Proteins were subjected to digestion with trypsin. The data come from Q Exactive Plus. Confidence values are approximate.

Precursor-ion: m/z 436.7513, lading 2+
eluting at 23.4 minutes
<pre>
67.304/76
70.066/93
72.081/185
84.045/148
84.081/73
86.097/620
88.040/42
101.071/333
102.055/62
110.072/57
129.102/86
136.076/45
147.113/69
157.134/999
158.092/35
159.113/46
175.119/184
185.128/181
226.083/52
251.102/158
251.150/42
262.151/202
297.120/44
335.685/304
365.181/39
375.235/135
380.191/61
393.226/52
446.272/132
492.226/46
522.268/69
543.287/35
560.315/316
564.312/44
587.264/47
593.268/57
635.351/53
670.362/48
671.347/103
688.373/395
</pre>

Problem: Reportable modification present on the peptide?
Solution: The answer is no.

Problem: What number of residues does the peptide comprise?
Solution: Peptide length = 8 residues.

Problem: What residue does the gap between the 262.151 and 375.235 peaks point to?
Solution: Observed difference: 113.084. Matching residue: leucine or isoleucine (L/I). Residue mass: 113.084.

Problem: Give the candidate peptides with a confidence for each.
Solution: AIQNALSR
Estimated confidence: 0.99

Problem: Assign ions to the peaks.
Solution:
157.13,a2
86.10,L/I immonium
688.37,y6
101.07,Q immonium
560.32,y5
335.69,y6-H2O++
262.15,y2
175.12,y1
185.13,b2
84.05,Q-NH3 immonium
375.24,y3
446.27,y4
671.35,y6-NH3
670.36,y6-H2O
158.09,y1-NH3
543.29,y5-NH3